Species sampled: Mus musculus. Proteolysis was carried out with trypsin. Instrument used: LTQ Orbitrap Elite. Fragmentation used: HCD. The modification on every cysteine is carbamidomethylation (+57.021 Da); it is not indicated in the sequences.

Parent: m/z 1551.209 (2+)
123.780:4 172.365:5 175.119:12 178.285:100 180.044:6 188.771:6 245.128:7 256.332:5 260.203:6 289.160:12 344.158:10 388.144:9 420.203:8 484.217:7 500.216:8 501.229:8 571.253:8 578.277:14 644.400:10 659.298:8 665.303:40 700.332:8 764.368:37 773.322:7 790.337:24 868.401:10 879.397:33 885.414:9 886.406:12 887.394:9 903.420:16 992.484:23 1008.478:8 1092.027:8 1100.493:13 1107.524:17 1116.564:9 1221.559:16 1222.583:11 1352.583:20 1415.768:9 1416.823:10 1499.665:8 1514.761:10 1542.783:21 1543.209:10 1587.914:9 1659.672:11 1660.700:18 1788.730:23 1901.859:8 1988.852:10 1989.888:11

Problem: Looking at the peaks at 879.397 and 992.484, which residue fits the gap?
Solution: The residue matching the gap of 113.087 is leucine or isoleucine (L/I), residue mass 113.084.

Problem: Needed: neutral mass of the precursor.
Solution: 3100.403 Da, obtained as 2 × (m/z − 1.00728).

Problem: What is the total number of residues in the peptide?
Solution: Peptide length = 28 residues.

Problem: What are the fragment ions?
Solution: y1 +R (175.119), y2 +N (289.160), y3 +M (420.203), y5 +GT (578.277), y6 +S (665.303), y7 +V (764.368), y8 +D (879.397), y9 +I (992.484), y10 +D (1107.524), y11 +N (1221.559), y12 +M (1352.583), y13 +F (1499.665), y14 +C (1659.672), y15 +E (1788.730), y17 +SI (1988.852), b2 +LM (245.128), b8 (790.337), b9 +L (903.420), b5-NH3 (500.216), b6-NH3 (571.253), b8-NH3 (773.322), b9-H2O (885.414), b9-NH3 (886.406), SANA internal (344.158), NASD internal (388.144), PLSIEC internal (700.332)

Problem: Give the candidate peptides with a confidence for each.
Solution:
1. LMSANASDLPLSIECFMNDIDVSGTMNR	0.99

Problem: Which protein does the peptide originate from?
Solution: Heat shock 70 kDa protein 4 (Hspa4, Q61316), residues 276 to 303.

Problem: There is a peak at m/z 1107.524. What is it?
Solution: m/z 1107.524 represents y10, namely the last 10 residues (DIDVSGTMNR), charge 1+.